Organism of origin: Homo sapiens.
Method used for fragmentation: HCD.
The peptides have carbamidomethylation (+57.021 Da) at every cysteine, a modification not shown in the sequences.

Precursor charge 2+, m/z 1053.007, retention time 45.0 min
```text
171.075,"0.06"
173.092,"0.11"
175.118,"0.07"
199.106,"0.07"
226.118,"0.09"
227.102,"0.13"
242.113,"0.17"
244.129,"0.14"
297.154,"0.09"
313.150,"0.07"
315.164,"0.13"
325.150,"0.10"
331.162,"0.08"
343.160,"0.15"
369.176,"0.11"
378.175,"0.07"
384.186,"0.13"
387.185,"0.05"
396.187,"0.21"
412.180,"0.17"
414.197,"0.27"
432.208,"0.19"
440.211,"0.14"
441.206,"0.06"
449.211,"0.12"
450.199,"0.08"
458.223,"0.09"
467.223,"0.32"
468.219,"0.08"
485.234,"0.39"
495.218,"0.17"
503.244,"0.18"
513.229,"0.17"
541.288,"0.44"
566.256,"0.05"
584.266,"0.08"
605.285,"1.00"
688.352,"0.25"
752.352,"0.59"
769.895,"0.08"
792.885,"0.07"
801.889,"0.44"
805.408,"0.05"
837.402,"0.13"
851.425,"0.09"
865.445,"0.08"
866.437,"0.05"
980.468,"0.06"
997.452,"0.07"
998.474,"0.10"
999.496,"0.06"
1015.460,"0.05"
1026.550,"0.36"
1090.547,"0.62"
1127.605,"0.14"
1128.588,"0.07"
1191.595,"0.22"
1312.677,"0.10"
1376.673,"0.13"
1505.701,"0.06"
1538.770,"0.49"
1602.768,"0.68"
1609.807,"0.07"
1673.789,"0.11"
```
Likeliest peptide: ATSTAAPEGQTPQIFPWM(+15.99)R
ID confidence: secure
PTMs: oxidation on M18
Molecular formula: C93H141N25O29S
Monoisotopic mass: 2104.0048 Da
Explained intensity: 74%
Protein match: Homeobox protein Hox-B5 (HOXB5, P09067)
Residues: 163-181
Taxon: Homo sapiens
Neutral mass: 2103.999 Da
Residues whose order the peaks leave open: A1-T2, S3-A5, P7-E8, G9-Q10, P12-I14, P16-M18
Labelled peaks: [(173.092, "b2"), (175.118, "y1"), (199.106, "internal TP"), (226.118, "internal PQ"), (227.102, "internal PE"), (242.113, "b3-H2O"), (244.129, "internal TAA"), (331.162, "internal STAA"), (343.160, "b4-H2O"), (369.176, "internal AAPE"), (384.186, "internal GQTP"), (412.180, "internal PEGQ"), (414.197, "b5-H2O"), (432.208, "b5"), (485.234, "b6-H2O"), (503.244, "b6"), (513.229, "internal PEGQT"), (541.288, "y4-CH4SO"), (605.285, "y4"), (688.352, "y5-CH4SO"), (752.352, "y5"), (792.885, "y13-H2O^2"), (801.889, "y13^2"), (805.408, "y14-CH4SO^2"), (837.402, "y14^2"), (997.452, "b11-H2O"), (1015.460, "b11"), (1026.550, "y8-CH4SO"), (1090.547, "y8"), (1191.595, "y9"), (1312.677, "y11-CH4SO"), (1376.673, "y11"), (1538.770, "y13-CH4SO"), (1602.768, "y13"), (1609.807, "y14-CH4SO")]